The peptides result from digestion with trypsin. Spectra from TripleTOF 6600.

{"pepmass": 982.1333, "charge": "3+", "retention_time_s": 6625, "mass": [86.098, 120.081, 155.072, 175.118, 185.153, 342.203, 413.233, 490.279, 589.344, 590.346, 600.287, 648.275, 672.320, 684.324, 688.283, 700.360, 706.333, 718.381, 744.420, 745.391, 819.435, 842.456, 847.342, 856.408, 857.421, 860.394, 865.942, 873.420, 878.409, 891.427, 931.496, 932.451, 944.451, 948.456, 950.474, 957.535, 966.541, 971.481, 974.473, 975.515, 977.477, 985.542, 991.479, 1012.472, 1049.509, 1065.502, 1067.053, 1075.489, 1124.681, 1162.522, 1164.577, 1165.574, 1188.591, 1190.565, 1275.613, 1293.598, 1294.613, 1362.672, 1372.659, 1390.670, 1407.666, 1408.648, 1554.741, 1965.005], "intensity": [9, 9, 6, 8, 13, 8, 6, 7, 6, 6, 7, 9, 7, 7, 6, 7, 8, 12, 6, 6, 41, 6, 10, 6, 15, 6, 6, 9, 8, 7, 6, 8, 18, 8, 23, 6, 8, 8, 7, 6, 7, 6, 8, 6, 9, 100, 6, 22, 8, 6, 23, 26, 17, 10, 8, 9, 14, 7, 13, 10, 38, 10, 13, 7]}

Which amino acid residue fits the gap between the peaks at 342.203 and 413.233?
The residue mass of alanine (A) is 71.037, which matches the gap of 71.030.

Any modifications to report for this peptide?
The answer is no.

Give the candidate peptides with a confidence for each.
LVEAQSNMAMLTTFNEVDMTEVMALR
Reliability: confident, 99%

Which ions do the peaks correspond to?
{"1065.502": "y9", "819.435": "y7", "1407.666": "y12", "1165.574": "y10 M+1", "950.474": "y8", "1164.577": "y10", "1075.489": "b10", "944.451": "b9", "1188.591": "b11", "1294.613": "y11 M+1", "1372.659": "b13-H2O", "1554.741": "y13", "718.381": "y6", "1390.670": "b13", "1293.598": "y11", "120.081": "Imm-F", "86.098": "Imm-L/I", "873.420": "b8", "1275.613": "y11-H2O", "932.451": "y8-H2O", "175.118": "y1", "342.203": "b3", "1362.672": "a13", "490.279": "y4", "589.344": "y5", "413.233": "b4"}

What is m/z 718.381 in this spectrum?
m/z 718.381 is y6: the last 6 residues (EVMALR), charge 1+.

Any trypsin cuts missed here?
No missed sites.